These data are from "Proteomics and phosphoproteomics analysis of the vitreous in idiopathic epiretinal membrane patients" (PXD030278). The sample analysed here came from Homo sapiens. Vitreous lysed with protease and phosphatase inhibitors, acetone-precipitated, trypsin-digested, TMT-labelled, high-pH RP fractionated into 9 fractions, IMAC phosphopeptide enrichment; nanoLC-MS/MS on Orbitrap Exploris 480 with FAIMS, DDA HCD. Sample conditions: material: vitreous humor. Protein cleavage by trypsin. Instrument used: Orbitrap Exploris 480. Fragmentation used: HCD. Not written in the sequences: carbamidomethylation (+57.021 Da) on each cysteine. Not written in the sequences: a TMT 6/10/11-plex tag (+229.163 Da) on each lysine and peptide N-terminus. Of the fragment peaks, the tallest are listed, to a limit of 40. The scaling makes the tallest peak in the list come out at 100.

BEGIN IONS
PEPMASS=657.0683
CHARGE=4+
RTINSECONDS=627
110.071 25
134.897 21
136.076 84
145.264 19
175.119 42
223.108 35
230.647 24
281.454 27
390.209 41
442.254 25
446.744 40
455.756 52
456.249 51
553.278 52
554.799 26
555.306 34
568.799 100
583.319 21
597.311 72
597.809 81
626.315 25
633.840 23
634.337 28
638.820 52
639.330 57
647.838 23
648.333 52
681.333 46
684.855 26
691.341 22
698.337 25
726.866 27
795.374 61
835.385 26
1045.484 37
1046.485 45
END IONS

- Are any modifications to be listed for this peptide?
  None to report.

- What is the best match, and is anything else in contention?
  RPGGEPSPEGTTGQSYNQYSQR
ID confidence: 0.99

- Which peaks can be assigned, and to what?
  175.119: y1, 390.209: y3, 553.278: y4, 681.333: y5, 795.374: y6, 1045.484: y8, 455.756: b7^2, 568.799: b9^2, 597.311: b10^2, 647.838: b11^2, 726.866: b13^2, 446.744: b7-18^2, 638.820: b11-18^2, 639.330: b11-17^2, 136.076: immonium Y, 597.809: b10^2 M+1, 1046.485: y8 M+1

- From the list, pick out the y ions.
  y1, y3, y4, y5, y6 and y8.